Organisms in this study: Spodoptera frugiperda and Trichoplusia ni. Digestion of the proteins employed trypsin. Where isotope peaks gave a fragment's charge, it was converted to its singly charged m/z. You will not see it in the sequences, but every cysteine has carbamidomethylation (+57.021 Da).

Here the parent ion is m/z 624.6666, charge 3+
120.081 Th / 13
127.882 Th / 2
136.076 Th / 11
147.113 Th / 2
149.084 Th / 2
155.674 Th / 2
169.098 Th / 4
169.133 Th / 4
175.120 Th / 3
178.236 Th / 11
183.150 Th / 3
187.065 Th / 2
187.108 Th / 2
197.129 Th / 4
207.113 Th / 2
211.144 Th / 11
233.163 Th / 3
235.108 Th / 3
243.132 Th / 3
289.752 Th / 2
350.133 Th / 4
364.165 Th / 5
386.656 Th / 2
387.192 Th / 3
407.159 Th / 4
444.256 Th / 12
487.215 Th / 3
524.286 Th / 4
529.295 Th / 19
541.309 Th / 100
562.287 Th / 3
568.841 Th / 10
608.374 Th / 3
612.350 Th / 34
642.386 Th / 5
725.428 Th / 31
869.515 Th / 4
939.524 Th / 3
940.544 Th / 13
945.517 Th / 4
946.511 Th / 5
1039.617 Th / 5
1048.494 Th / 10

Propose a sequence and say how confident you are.
FSDVLQTAADVLAPPATR - very high

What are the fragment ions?
y5 (541.309) | y6 (612.350) | y7 (725.428) | immonium F (120.081) | y4 (444.256) | b10 (1048.494) | y5-NH3 (524.286) | b3 (350.133) | AP internal (169.098) | y9 (939.524) | y1 (175.120) | b5 (562.287) | b2 (235.108) | a2 (207.113)

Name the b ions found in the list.
b2, b3, b5 and b10.

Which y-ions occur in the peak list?
y1, y4, y5, y6, y7 and y9.

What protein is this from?
Protein FAM160B1-like isoform X1 (LOC113499446, A0A7E5W4Y4, Trichoplusia ni), residues 5 to 22.